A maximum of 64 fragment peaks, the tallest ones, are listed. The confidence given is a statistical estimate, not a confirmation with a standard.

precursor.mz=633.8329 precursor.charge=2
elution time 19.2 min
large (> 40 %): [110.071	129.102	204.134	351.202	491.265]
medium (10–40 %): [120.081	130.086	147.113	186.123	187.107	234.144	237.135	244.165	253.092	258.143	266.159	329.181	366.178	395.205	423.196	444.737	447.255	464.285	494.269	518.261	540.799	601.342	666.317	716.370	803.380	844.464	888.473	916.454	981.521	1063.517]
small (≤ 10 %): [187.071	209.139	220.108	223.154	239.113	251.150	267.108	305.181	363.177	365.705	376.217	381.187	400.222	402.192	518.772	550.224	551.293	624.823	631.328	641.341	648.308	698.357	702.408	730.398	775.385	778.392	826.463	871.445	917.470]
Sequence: ADVHKDHIFGK
Probability: 99%
PTMs: none
Elemental formula: C57H87N17O16
Calculated monoisotopic mass: 1265.6517 Da
Error: -0.3 ppm
Intensity explained: 80%
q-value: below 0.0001
From protein: RP-L5e (MEDL_49987, A0A8S3U208)
Neutral mass: 1265.651 Da
Residues the ladder does not order: A1-D2
Identified fragments: 110.07 is imm. H, 120.08 is imm. F, 129.10 is y1-H2O, 130.09 is y1-NH3, 147.11 is y1, 186.12 is y2-H2O, 187.07 is b2, 187.11 is y2-NH3, 204.13 is y2, 209.14 is int VH-CO, 223.15 is int HI-CO, 237.14 is int VH, 251.15 is int HI, 253.09 is int DH, 258.14 is a3, 266.16 is int HK, 351.20 is y3, 366.18 is int DHI, 381.19 is int HKD, 395.21 is a4, 402.19 is b7++, 423.20 is b4, 447.26 is y4-NH3, 464.29 is y4, 491.27 is y8++, 494.27 is int KDHI, 540.80 is y9++, 551.29 is b5, 601.34 is y5, 624.82 is precursor-H2O++, 648.31 is b6-H2O, 666.32 is b6, 698.36 is y6-H2O, 716.37 is y6, 775.39 is a7, 803.38 is b7, 844.46 is y7, 916.45 is b8, 981.52 is y8

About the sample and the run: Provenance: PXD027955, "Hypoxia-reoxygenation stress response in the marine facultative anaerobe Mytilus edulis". Taxon: Mytilus edulis. Sample details: material: digestive gland mitochondria; extract: phosphoprotein enrichment; treatment: hypoxia-reoxygenation (10 min anoxia, 15 min reoxygenation). The protease used was trypsin. The experiment used Q Exactive as its mass spectrometer.